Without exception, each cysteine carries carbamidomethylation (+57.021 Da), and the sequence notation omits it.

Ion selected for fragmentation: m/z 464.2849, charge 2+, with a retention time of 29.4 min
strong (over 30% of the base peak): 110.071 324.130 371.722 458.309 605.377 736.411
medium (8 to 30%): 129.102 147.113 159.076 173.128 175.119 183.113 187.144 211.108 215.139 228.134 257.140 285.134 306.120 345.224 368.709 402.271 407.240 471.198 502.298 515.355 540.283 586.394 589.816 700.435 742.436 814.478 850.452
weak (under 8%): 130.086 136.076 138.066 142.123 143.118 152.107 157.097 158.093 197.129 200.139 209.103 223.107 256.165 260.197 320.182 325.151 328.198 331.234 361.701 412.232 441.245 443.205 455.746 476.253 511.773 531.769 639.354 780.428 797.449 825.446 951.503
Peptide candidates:
1. LNNALAAIK - firm, 99%
Chemical formula: C41H74N12O12
Theoretical neutral mass: 926.5549 Da
Precursor mass error: +0.4 ppm
Share of listed intensity explained: 18%
Residues the ladder does not order: none
Marked peaks: 147.11: y_1, 260.20: y_2, 331.23: y_3, 402.27: y_4, 515.36: y_5, 586.39: y_6, 700.44: y_7, 814.48: y_8, 228.13: b_2, 129.10: y_1-H2O, 130.09: y_1-NH3, 797.45: y_8-NH3, 211.11: b_2-NH3, 325.15: b_3-NH3, 200.14: a_2
Likely interfering peptide: DAHFIGLR (2+), giving 175.12: y_1, 324.13: b_3, 345.22: y_3, 458.31: y_4, 471.20: b_4, 605.38: y_5, 742.44: y_6

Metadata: Peptides were produced with trypsin as the protease. Fragmentation: HCD; instrument: Orbitrap Exploris 480.